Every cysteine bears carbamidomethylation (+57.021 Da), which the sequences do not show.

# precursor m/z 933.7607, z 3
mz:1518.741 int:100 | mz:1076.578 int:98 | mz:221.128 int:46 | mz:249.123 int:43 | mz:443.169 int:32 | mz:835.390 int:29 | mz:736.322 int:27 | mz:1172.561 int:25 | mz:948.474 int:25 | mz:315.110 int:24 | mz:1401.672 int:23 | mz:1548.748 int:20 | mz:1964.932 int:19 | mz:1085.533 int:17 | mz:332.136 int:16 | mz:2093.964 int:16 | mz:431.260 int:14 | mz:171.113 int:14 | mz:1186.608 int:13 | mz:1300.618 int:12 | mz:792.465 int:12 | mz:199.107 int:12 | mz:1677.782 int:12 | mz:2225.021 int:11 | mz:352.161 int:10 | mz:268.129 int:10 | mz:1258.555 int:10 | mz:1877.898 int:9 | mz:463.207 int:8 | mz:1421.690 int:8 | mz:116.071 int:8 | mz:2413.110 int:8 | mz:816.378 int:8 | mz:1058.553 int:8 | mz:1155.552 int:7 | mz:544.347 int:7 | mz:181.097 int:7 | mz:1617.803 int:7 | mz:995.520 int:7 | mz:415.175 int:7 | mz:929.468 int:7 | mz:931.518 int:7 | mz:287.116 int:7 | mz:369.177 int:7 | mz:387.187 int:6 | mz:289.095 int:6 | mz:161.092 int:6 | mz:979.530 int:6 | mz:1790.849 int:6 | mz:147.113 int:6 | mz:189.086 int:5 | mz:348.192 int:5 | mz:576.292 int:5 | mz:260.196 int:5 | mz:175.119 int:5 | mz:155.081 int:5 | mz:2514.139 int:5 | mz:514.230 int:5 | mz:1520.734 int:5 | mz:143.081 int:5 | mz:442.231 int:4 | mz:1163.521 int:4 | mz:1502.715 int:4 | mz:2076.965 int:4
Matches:
#1 STPTSTMESSLEFTQSHLVCLCQR (near certain)
Modified residues: only the fixed ones | Share of listed intensity explained: 34% | Backbone bonds with an ion: 19 of 23
Annotated peaks:
- a2, 161.092
- y1, 175.119
- b2, 189.086
- b3-H2O, 268.129
- b4-H2O, 369.177
- b4, 387.187
- y3, 463.207
- y4, 576.292
- y5, 736.322
- y6, 835.390
- y7, 948.474
- y8, 1085.533
- y9, 1172.561
- y10, 1300.618
- y11, 1401.672
- y12, 1548.748
- y13, 1677.782
- y15, 1877.898
- y16, 1964.932
- y17, 2093.964
- y18, 2225.021
- y20, 2413.110
- y21, 2514.139

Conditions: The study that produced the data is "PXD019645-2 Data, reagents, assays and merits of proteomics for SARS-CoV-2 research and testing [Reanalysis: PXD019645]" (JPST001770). Protease used: trypsin. Acquired on Orbitrap Fusion Lumos.